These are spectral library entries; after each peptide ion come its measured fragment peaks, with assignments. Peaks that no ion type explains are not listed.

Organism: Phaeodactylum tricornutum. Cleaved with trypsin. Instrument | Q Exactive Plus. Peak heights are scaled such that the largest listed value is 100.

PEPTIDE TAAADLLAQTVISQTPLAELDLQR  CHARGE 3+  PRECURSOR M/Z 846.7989
175.119 / 26 [y1]
183.112 / 8 [int. TV-H2O]
183.149 / 25 [int. PL-CO]
185.129 / 5 [int. LA]
199.106 / 6 [int. TP]
201.123 / 20 [int. TV]
211.143 / 21 [int. PL]
216.098 / 14 [int. SQ]
226.117 / 5 [b3-H2O]
229.118 / 6 [int. DL]
242.148 / 6 [int. LQ]
244.129 / 17 [b3]
258.108 / 7 [int. AAD]
282.181 / 6 [int. PLA]
300.156 / 5 [int. ADL]
357.178 / 5 [int. DLQ]
416.260 / 20 [y3]
525.262 / 5 [b6-H2O]
527.798 / 7 [y9++]
531.286 / 5 [y4]
638.346 / 14 [b7-H2O]
639.331 / 7 [int. PLAELD]
644.369 / 7 [y5]
656.363 / 8 [b7]
727.392 / 5 [b8]
773.416 / 17 [y6]
837.444 / 5 [b9-H2O]
844.452 / 33 [y7]
938.486 / 7 [b10-H2O]
957.529 / 16 [y8]
1054.590 / 100 [y9]
1155.629 / 13 [y10]
1352.716 / 5 [y12-H2O]
1353.708 / 5 [y12-NH3]
1370.712 / 15 [y12]
1483.800 / 14 [y13]
Estimated probability: 99%

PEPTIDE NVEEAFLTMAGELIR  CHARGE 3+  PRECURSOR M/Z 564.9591
120.081 / 100 [immonium F]
159.075 / 7 [int. GE-CO]
175.118 / 30 [y1]
186.122 / 60 [a2]
187.070 / 9 [int. GE]
201.087 / 7 [int. EA]
214.118 / 12 [b2]
258.109 / 8 [int. AGE]
271.176 / 10 [y2-NH3]
330.127 / 13 [int. EEA]
401.285 / 13 [y3]
543.237 / 16 [b5]
587.350 / 97 [y5]
658.386 / 98 [y6]
789.427 / 40 [y7]
890.472 / 35 [y8]
Estimated probability: 99%

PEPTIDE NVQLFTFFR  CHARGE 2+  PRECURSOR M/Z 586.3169
84.045 / 23 [immonium Q-NH3]
86.097 / 100 [immonium L/I]
87.056 / 8 [a1]
101.071 / 38 [immonium Q]
120.081 / 65 [immonium F]
158.092 / 5 [y1-NH3]
175.118 / 32 [y1]
186.123 / 83 [a2]
214.118 / 24 [b2]
214.154 / 6 [int. QL-CO]
228.134 / 6 [int. VQ]
242.149 / 8 [int. QL]
305.160 / 10 [y2-NH3]
322.186 / 5 [y2]
342.175 / 15 [b3]
452.226 / 8 [y3-NH3]
469.255 / 9 [y3]
470.752 / 10 [y7-H2O++]
570.301 / 18 [y4]
717.369 / 34 [y5]
830.452 / 33 [y6]
941.482 / 9 [y7-NH3]
958.512 / 38 [y7]
Estimated probability: 99%

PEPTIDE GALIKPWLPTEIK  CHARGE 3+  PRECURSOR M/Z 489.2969
101.071 / 35 [a2]
102.055 / 7 [immonium E]
129.066 / 17 [b2]
129.102 / 100 [y1-H2O]
130.086 / 18 [y1-NH3]
147.112 / 21 [y1]
159.092 / 9 [immonium W]
233.165 / 26 [b5-H2O++]
242.149 / 18 [b3]
242.186 / 9 [y2-H2O]
260.196 / 20 [y2]
294.173 / 21 [y5++]
310.139 / 16 [int. PTE-H2O]
328.149 / 27 [int. PTE]
371.228 / 7 [y3-H2O]
397.222 / 13 [int. PWL]
412.235 / 7 [int. KPW]
441.234 / 12 [int. LPTE]
492.281 / 10 [y8++]
569.328 / 7 [y5-H2O]
587.339 / 68 [y5]
700.427 / 12 [y6]
766.454 / 11 [b7]
886.496 / 4 [y7]
983.550 / 19 [y8]
Estimated probability: 99%

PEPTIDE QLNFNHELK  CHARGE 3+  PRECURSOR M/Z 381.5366
84.045 / 28 [immonium E-H2O]
84.081 / 39 [immonium K-NH3]
86.097 / 100 [immonium L/I]
87.056 / 14 [immonium N]
101.071 / 8 [a1]
102.055 / 7 [immonium E]
110.071 / 31 [immonium H]
120.081 / 26 [immonium F]
129.102 / 32 [y1-H2O]
130.086 / 19 [y1-NH3]
147.112 / 23 [y1]
214.154 / 4 [a2]
224.138 / 7 [b2-H2O]
225.122 / 5 [b2-NH3]
260.196 / 9 [y2]
263.652 / 3 [y4++]
338.181 / 7 [b3-H2O]
368.678 / 5 [b6-H2O++]
371.227 / 4 [y3-H2O]
394.208 / 4 [y6++]
433.200 / 4 [b7-H2O++]
442.715 / 3 [y7-NH3++]
526.296 / 5 [y4]
599.292 / 6 [b5-H2O]
640.340 / 4 [y5]
Estimated probability: 99%

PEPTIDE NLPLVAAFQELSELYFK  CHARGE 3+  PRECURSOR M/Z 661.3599
147.112 / 8 [y1]
183.113 / 22 [int. LS-H2O]
183.148 / 36 [int. LP-CO]
200.139 / 100 [a2]
201.124 / 7 [int. LS]
211.144 / 48 [int. LP]
217.080 / 7 [int. SE]
228.133 / 26 [b2]
276.134 / 6 [int. FQ]
294.180 / 38 [y2]
310.212 / 26 [int. PLV]
330.165 / 11 [int. ELS]
381.249 / 9 [int. PLVA]
452.284 / 23 [int. PLVAA]
457.242 / 22 [y3]
599.352 / 8 [int. PLVAAF]
786.401 / 28 [y6]
899.489 / 8 [y7]
1028.528 / 12 [y8]
Estimated probability: 99%